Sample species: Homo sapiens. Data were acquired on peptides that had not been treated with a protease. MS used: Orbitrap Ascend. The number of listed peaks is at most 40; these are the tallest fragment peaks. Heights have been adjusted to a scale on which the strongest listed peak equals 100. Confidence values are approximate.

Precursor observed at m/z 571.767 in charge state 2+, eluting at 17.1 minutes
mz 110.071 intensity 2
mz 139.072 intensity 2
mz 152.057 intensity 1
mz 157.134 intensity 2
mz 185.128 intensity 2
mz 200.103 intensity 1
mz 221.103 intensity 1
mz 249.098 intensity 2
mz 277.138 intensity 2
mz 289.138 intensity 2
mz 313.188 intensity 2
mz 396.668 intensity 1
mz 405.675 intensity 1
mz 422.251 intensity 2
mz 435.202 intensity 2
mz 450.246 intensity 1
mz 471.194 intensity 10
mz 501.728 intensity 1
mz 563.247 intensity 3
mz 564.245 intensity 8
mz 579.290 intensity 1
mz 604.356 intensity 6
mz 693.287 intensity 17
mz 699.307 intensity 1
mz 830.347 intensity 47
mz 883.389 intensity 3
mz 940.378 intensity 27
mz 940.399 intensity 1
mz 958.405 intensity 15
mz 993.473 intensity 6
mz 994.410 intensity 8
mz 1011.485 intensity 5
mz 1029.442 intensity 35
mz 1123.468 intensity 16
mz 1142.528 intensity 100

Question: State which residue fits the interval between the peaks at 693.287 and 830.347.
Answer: The spacing comes out at 137.060. That corresponds to histidine (H), residue mass 137.059.

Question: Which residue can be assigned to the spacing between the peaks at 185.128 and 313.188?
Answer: Difference 128.060, in line with glutamine (Q) (residue mass 128.059).

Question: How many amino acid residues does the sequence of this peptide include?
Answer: A total of 9 residues.

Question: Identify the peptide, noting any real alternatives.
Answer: IAQHEEREM
Match confidence: confident, 99%

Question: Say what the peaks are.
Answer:
435.20 → y3
564.25 → y4
693.29 → y5
830.35 → y6
958.41 → y7
1029.44 → y8
185.13 → b2
313.19 → b3
450.25 → b4
579.29 → b5
993.47 → b8
940.40 → y7-H2O
471.19 → y7-NH3++
157.13 → a2
422.25 → a4
1142.53 → prec
200.10 → int(AQ)
110.07 → imm(H)

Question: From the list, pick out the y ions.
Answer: y3, y4, y5, y6, y7 and y8.

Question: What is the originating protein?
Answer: Serine/threonine-protein kinase 38 (STK38, Q15208), residues 35 to 43.